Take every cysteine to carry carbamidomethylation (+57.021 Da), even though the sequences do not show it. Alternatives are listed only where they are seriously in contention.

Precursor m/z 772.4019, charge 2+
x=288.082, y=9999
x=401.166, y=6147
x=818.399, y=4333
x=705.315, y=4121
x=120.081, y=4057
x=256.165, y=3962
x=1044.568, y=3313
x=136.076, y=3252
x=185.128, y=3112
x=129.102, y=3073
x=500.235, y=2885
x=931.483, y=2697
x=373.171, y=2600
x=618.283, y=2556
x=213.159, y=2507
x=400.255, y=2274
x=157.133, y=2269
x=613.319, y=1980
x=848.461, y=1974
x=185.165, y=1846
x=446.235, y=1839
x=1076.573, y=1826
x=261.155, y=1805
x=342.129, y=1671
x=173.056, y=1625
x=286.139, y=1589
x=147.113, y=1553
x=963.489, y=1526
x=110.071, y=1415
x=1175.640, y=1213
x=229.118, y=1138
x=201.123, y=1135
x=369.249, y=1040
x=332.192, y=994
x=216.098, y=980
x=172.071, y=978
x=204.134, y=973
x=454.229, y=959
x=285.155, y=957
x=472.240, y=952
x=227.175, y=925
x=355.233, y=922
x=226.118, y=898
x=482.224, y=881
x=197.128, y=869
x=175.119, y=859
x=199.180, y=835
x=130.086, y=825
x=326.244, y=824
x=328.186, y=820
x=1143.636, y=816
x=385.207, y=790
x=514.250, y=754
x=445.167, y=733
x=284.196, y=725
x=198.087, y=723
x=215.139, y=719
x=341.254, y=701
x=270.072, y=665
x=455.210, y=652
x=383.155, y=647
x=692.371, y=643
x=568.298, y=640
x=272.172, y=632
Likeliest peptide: DGDLVLILSGDNANK, probability 99%
Chemical formula: C65H110N18O25 | Calculated monoisotopic mass: 1542.7890 Da | Precursor error: +0.2 ppm | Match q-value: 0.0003
Marked peaks: y1 at 147.113; y2 at 261.155; y3 at 332.192; y4 at 446.235; y6 at 618.283; y7 at 705.315; y8 at 818.399; y9 at 931.483; y10 at 1044.568; y11 at 1143.636; b2 at 173.056; b3 at 288.082; b4 at 401.166; b5 at 500.235; b6 at 613.319; y1-H2O at 129.102; y1-NH3 at 130.086; b3-H2O at 270.072; b4-H2O at 383.155; b5-H2O at 482.224; a4 at 373.171; a5 at 472.240; LV-CO internal at 185.165; LI-CO internal at 199.180; LS internal at 201.123; LV internal at 213.159; LI internal at 227.175; DL internal at 229.118; GDL internal at 286.139; LVL internal at 326.244; DLV internal at 328.186; GDLV internal at 385.207

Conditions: The proteins underwent trypsin digestion. The mass spectrometer used was Q Exactive, with HCD as the fragmentation method.